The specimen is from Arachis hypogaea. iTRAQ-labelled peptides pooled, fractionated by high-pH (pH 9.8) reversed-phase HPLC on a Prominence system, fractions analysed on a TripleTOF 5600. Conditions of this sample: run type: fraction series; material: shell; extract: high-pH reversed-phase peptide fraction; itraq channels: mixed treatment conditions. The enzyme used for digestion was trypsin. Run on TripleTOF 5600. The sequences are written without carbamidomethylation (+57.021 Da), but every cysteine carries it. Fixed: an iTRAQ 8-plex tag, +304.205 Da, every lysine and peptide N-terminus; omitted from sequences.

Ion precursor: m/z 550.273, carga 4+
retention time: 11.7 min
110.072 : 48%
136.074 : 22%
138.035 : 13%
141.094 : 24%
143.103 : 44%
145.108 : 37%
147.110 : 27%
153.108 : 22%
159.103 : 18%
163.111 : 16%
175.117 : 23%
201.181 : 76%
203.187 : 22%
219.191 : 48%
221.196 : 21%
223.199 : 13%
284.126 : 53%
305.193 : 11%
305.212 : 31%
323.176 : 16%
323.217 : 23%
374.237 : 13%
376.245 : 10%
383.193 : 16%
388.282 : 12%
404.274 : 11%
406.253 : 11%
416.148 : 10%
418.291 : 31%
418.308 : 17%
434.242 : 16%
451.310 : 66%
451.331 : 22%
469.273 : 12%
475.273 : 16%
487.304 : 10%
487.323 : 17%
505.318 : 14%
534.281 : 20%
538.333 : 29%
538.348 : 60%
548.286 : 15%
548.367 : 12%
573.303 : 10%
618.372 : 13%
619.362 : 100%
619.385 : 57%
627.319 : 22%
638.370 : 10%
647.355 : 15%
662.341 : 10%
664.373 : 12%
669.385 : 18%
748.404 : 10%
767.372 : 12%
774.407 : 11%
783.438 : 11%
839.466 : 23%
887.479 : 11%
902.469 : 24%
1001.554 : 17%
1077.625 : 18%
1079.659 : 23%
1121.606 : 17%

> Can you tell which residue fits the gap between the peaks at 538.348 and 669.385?
Delta = 131.037; match: methionine (M) (residue mass 131.040).

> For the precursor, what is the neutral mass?
First m/z − 1.00728, then × 4: 2197.063 Da.

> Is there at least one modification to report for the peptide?
No, there is none to report.

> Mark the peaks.
451.310 is y1 +K, 538.348 is y2 +S, 669.385 is y3 +M, 783.438 is y4 +N, 418.291 is b1 +L, 505.318 is b2 +S, 619.362 is b3 +N, 902.469 is b6 +PAD, 1001.554 is b7 +V, 487.323 is b2-H2O, 305.212 is intact tag

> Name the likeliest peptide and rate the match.
LSNPADVNGQDNMSK (almost certain)

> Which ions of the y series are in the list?
y1, y2, y3 and y4.

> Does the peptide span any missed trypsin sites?
No site was missed.

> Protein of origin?
Agenet domain-containing protein (Ahy_B05g078990, A0A444Z8R7), residues 1793 to 1807 (shared; other genes: 1).

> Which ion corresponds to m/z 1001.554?
Peak m/z 1001.554 -> b7: the first 7 residues (LSNPADV), charge 1+.